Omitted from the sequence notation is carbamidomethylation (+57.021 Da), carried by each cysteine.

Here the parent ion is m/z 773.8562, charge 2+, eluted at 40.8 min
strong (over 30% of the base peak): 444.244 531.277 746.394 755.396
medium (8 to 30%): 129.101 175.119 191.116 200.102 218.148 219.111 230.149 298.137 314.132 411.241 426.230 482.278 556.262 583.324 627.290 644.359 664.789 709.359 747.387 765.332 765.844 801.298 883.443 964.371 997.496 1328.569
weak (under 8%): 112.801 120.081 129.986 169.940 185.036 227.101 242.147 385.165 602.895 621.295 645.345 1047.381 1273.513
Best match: AFSDENHYTAHVR [near certain]
Modifications: none
Formula: C67H95N21O22
Theoretical neutral mass: 1545.6961 Da
Intensity explained: 38%
Precursor neutral mass: 1545.698 Da
Order not fixed by the main ion series: A1-F2, D4-E5
Explained peaks: 120.081 imm. F, 175.119 y1, 191.116 a2, 219.111 b2, 411.241 y3, 482.278 y4, 583.324 y5, 621.295 y10++, 664.789 y11++, 746.394 y6, 765.332 p-NH3++, 801.298 b7, 883.443 y7, 964.371 b8, 997.496 y8, 1273.513 b11, 1328.569 y11

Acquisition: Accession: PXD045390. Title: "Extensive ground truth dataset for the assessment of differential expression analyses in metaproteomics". The enzyme used for digestion was trypsin. Fragment spectra were generated by HCD and measured on Orbitrap Exploris 480.